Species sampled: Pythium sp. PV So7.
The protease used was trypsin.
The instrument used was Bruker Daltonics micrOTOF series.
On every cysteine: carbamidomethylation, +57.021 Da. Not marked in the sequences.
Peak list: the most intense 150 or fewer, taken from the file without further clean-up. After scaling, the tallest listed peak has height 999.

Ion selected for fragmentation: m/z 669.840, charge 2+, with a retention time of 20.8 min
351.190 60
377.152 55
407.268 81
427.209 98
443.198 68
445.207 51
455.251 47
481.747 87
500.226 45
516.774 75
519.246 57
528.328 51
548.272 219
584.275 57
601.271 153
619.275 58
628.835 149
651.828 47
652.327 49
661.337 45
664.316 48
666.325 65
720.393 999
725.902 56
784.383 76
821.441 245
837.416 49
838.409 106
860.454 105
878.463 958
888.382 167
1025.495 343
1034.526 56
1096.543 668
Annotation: 407.268 y3+ +LFK | 720.393 y6+ +PSE | 821.441 y7+ +T | 878.463 y8+ +G | 1025.495 y9+ +M(+15.99) | 1096.543 y10+ +A | 619.275 b6+ | 860.454 y8-H2O+ | 443.198 b4-H2O+ | 601.271 b6-H2O+ | 652.327 b7-CH4SO+ | 377.152 internal AM(+15.99)GT
Rank 1: EIAM(+15.99)GTPSELFK (very strong)
Calculated mass: 1337.6537 Da | Matched intensity: 69% | Measured neutral mass: 1337.665 Da | Order not shown by the fragments: E1-I2, P7-E9, L10-K12